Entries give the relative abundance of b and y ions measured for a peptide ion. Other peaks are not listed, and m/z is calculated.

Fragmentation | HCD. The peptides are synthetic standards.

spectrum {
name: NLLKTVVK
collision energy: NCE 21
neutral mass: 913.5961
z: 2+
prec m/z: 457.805
m/z  I  ion
147.113  380  y1
228.134  420  b2
246.181  60  y2
341.218  160  b3
344.242  30  y6++
345.250  10  y3
400.784  170  y7++
446.297  180  y4
570.361  10  b5
574.392  360  y5
669.429  90  b6
687.476  999  y6
768.498  170  b7
800.560  20  y7
}

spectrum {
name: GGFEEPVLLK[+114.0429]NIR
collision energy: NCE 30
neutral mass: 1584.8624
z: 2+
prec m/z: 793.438
m/z  I  ion
175.119  40  y1
262.119  120  b3
288.203  20  y2
391.161  120  b4
402.246  70  y3
435.780  20  y6++
520.204  60  b5
533.840  220  y8++
617.257  10  b6
644.384  160  y4
716.325  30  b7
736.417  10  y11++
757.468  190  y5
829.409  20  b8
870.552  220  y6
969.620  70  y7
1066.673  999  y8
1195.716  130  y9
1324.758  30  y10
}

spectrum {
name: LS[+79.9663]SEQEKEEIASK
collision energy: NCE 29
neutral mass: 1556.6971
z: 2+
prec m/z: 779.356
m/z  I  ion
147.113  390  y1
234.145  999  y2
305.182  989  y3
418.266  470  y4
531.277  200  y9++
547.309  250  y5
595.799  110  y10++
639.315  519  y11++
676.351  440  y6
722.814  100  y12++
804.446  599  y7
933.489  490  y8
1061.547  310  y9
1190.590  110  y10
}

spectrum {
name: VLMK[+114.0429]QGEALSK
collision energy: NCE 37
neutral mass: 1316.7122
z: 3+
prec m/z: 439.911
m/z  I  ion
147.113  440  y1
213.160  390  b2
234.145  999  y2
344.200  20  b3
347.229  250  y3
418.266  380  y4
487.767  130  y8++
547.309  110  y5
553.287  40  y9++
586.311  60  b10++
604.330  699  y6
732.389  330  y7
974.527  120  y8
1105.567  30  y9
}

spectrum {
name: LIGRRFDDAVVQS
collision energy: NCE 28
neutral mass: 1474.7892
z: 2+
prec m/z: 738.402
m/z  I  ion
227.175  10  b2
234.108  150  y2
333.177  80  y3
429.751  480  b7++
432.245  10  y4
440.298  20  b4
487.264  999  b8++
503.282  80  y5
522.783  110  b9++
572.317  240  b10++
596.399  20  b5
618.309  50  y6
621.851  310  b11++
625.318  30  y11++
681.860  10  y12++
685.881  649  b12++
743.468  10  b6
858.494  150  b7
973.521  130  b8
1036.506  10  y9
1242.695  10  b11
}

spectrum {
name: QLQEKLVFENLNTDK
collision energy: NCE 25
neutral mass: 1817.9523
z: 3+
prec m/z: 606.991
m/z  I  ion
147.113  100  y1
242.150  300  b2
363.187  200  y3
477.230  500  y4
490.738  500  y8++
590.314  400  y5
660.862  100  y11++
704.357  999  y6
725.383  300  y12++
789.412  400  y13++
833.400  799  y7
839.499  100  b7
980.468  999  y8
1079.537  100  y9
}

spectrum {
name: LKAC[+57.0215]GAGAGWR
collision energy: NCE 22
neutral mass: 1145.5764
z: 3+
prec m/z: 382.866
m/z  I  ion
175.119  60  y1
209.614  60  y3++
242.186  30  b2
245.132  110  y4++
265.641  40  b5++
273.643  80  y5++
301.160  60  b6++
309.161  20  y6++
329.671  50  b7++
361.198  110  y2
365.189  20  b8++
417.687  30  y8++
418.220  999  y3
453.206  20  y9++
489.257  250  y4
517.253  320  y10++
530.276  140  b5
546.278  899  y5
601.313  100  b6
617.315  50  y6
658.334  220  b7
674.337  60  y7
729.371  20  b8
}

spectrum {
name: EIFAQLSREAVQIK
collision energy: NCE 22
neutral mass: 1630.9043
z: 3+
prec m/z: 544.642
m/z  I  ion
243.134  100  b2
422.256  50  y7++
465.772  230  y8++
487.324  50  y4
522.314  390  y9++
558.361  30  y5
586.343  490  y10++
621.862  649  y11++
686.865  20  b12++
687.404  50  y6
695.396  999  y12++
702.382  20  b6
}

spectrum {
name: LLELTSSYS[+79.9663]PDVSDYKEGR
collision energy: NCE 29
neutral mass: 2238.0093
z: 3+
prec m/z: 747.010
m/z  I  ion
175.119  80  y1
227.175  999  b2
232.140  180  y2
326.674  60  y5++
356.218  799  b3
361.183  110  y3
469.302  150  b4
477.238  110  y8++
489.278  140  y4
570.350  70  b5
583.278  340  y10++
652.341  230  y5
666.777  150  y11++
767.368  90  y6
791.825  260  y13++
835.341  559  y14++
854.400  559  y7
885.865  579  y15++
942.407  270  y16++
953.469  250  y8
1006.928  400  y17++
1063.470  90  y18++
1165.548  490  y10
}

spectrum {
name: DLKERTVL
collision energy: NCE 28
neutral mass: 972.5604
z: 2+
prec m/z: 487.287
m/z  I  ion
132.102  270  y1
229.118  130  b2
231.170  30  y2
321.682  20  b5++
372.206  90  b6++
373.232  619  y6++
421.740  360  b7++
429.774  999  y7++
486.256  50  b4
488.319  100  y4
617.362  629  y5
642.357  20  b5
743.405  70  b6
745.457  589  y6
842.473  100  b7
858.541  40  y7
}

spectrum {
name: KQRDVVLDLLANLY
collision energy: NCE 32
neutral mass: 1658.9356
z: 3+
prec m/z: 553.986
m/z  I  ion
182.081  849  y1
295.165  150  y2
420.259  40  b7++
477.772  280  b8++
534.314  999  b9++
590.856  869  b10++
626.375  789  b11++
627.357  280  b5
683.396  819  b12++
726.426  100  b6
739.938  180  b13++
839.510  50  b7
954.537  110  b8
1067.621  110  b9
1365.785  30  b12
}

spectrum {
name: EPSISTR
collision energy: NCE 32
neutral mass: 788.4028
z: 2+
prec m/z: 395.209
m/z  I  ion
175.119  160  y1
276.167  100  y2
330.687  40  y6++
363.199  999  y3
476.283  160  y4
563.315  589  y5
660.367  10  y6
}